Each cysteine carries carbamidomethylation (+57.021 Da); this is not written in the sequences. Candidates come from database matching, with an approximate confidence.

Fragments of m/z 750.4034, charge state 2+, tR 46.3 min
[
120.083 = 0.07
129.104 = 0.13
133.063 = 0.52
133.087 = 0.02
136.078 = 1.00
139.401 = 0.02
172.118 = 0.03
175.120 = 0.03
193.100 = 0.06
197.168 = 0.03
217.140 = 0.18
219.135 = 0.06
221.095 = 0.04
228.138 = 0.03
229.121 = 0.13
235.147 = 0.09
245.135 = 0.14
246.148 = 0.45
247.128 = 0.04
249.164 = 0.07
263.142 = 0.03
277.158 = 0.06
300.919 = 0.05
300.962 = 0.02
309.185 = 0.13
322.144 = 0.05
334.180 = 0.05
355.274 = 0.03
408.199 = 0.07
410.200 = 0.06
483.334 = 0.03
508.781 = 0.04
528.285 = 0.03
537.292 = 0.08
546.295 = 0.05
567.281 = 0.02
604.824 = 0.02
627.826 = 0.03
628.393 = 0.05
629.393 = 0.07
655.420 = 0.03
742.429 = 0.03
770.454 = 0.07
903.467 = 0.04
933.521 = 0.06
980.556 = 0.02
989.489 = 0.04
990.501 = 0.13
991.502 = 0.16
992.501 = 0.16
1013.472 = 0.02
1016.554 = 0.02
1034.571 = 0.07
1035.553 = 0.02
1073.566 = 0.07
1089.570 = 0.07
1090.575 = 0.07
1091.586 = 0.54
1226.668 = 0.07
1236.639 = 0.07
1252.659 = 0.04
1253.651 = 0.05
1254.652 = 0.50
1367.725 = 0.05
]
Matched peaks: 133.063 = y1+ +N | 246.148 = y2+ +L | 567.281 = y5+ +TGY | 355.274 = b3+ +KIL | 483.334 = b4+ +Q | 655.420 = b6+ +TA | 770.454 = b7+ +D | 933.521 = b8+ +Y | 1034.571 = b9+ +T | 1091.586 = b10+ +G | 546.295 = b10++ | 1254.652 = b11+ +Y | 627.826 = b11++ | 1367.725 = b12+ +L | 228.138 = y2-H2O+ | 229.121 = y2-NH3+ | 1016.554 = b9-H2O+ | 508.781 = b9-H2O++ | 1073.566 = b10-H2O+ | 537.292 = b10-H2O++ | 1236.639 = b11-H2O+ | 193.100 = internal GY-CO | 221.095 = internal GY | 249.164 = internal YL-CO | 277.158 = internal YL | 322.144 = internal YTG | 334.180 = internal GYL | 136.078 = imm Y
Match: KILQTADYTGYLN (99%)
PTMs: none
Formula: C68H106N16O22
Calculated mass: 1498.7668 Da
Mass error: +17.0 ppm
Explained intensity: 65%
Backbone bonds with an ion: 9 of 12
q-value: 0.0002
Precursor neutral mass: 1498.792 Da
Residues whose order the peaks leave open: K1-L3, T5-A6

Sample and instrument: Sample details: material: bacterial cells; medium: meat simulation medium; time: exponential growth phase. The proteins had been digested by trypsin. Peptides were fragmented with HCD and the spectra were recorded on Q Exactive HF-X.